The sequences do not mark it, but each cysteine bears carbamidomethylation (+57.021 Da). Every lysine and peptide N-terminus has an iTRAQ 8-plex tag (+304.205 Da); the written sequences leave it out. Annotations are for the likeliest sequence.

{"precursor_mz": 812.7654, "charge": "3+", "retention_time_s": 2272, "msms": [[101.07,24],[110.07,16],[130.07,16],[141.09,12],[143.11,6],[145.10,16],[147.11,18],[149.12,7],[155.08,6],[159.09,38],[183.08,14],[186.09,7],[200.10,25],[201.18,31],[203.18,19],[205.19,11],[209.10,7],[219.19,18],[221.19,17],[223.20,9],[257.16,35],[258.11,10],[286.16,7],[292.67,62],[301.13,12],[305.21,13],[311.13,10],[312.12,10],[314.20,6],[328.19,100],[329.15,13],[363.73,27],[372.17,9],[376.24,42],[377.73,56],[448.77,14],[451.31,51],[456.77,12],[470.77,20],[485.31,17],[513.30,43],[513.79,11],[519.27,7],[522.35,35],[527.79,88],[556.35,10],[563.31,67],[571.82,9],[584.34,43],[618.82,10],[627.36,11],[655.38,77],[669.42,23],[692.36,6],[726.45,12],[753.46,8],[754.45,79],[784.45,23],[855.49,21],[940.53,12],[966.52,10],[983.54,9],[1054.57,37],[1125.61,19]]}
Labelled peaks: y1 (451.31); y2 (522.35); y3 (669.42); y4 (784.45); y5 (855.49); y6 (983.54); b1 (376.24); b2 (513.30); b2²⁺ (257.16); b3 (584.34); b3²⁺ (292.67); b4 (655.38); b4²⁺ (328.19); b5 (754.45); b5²⁺ (377.73); b6 (940.53); b6²⁺ (470.77); b7 (1054.57); b7²⁺ (527.79); b8 (1125.61); b8²⁺ (563.31); y6-NH3 (966.52); b7-NH3²⁺ (519.27); b9-NH3²⁺ (618.82); a2 (485.31); a3 (556.35); a5 (726.45); NA internal (186.09); AQ internal (200.10); HA internal (209.10); QE internal (258.11); WN internal (301.13); AQE-H2O internal (311.13); AQE internal (329.15); WNA internal (372.17); imm Q (101.07); imm H (110.07); imm W (159.09); intact tag (305.21)
Assignment: AHAAVWNAQEAQADFAK
Conf.: high, 98%
Other possibilities: none close
Modified residues: only the fixed ones
Elemental formula: C95[13C]14H166N30[15N]2O31
Theoretical neutral mass: 2435.2807 Da
Explained intensity: 79%
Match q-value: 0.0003
From protein: peptidylprolyl isomerase (AIP, A0A8C2RMQ7)
Position in protein: 274-290
Protein's organism: Capra hircus
Observed mass: 2435.274 Da
Stretches of unproven order: Q9-A11

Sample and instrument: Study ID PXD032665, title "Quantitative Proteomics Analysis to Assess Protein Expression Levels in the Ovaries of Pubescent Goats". Origin (species): Capra hircus. Sample conditions: strain: Anhui white goat; material: ovary; itraq mix: prepubertal and pubertal ovaries. The protein sample was treated with trypsin for digestion. Tandem mass spectra were obtained on Q Exactive HF.